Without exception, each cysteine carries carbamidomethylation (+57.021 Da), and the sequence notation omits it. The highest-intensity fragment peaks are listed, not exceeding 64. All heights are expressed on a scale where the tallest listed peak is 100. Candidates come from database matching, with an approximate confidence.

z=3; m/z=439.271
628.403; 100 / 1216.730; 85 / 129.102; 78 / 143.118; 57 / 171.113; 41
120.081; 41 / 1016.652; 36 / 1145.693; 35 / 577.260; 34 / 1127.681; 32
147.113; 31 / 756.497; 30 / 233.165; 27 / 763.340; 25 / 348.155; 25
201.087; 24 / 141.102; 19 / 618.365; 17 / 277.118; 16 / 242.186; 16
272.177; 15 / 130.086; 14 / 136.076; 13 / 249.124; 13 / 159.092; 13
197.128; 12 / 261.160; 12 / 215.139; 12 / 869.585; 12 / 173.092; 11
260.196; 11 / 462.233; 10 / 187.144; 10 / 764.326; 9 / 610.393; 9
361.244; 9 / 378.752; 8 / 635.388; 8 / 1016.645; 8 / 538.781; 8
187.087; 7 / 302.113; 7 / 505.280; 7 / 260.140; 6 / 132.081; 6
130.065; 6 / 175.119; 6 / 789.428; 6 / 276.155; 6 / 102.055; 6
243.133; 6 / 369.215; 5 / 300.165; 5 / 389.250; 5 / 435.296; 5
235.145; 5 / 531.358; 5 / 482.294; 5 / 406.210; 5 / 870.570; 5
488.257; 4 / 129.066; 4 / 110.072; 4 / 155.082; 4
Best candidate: VAEFLKPGITLK - firm
Modified residues: none
Molecular formula: C63H106N14O16
Theoretical neutral mass: 1314.7911 Da
Cleavages seen: 9 of 11
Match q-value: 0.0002
Measured neutral mass: 1314.791 Da
Matched peaks:
147.113 → y1 +K
260.196 → y2 +L
361.244 → y3 +T
628.403 → y6 +PGI
756.497 → y7 +K
378.752 → y7²⁺
869.585 → y8 +L
435.296 → y8²⁺
1016.652 → y9 +F
1145.693 → y10 +E
1216.730 → y11 +A
171.113 → b2 +VA
129.102 → y1-H2O
130.086 → y1-NH3
242.186 → y2-H2O
610.393 → y6-H2O
1127.681 → y10-H2O
143.118 → a2
155.082 → internal PG
173.092 → internal AE-CO
187.144 → internal IT-CO
197.128 → internal IT-H2O
201.087 → internal AE
215.139 → internal IT
233.165 → internal FL-CO
249.124 → internal EF-CO
261.160 → internal FL
277.118 → internal EF
348.155 → internal AEF
369.215 → internal PGIT
482.294 → internal PGITL
102.055 → Imm-E
120.081 → Imm-F

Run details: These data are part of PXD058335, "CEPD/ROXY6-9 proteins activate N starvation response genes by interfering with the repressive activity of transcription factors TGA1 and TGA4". Taxonomy: Arabidopsis thaliana. Sample conditions: strain: Col-0; material: root; treatment: biotin 150 µM, 1 h; extract: streptavidin pull-down of biotinylated proteins. The protein sample was treated with trypsin for digestion. Mass spectrometer: Q Exactive HF. Note that fragments of known charge are reported as if singly charged.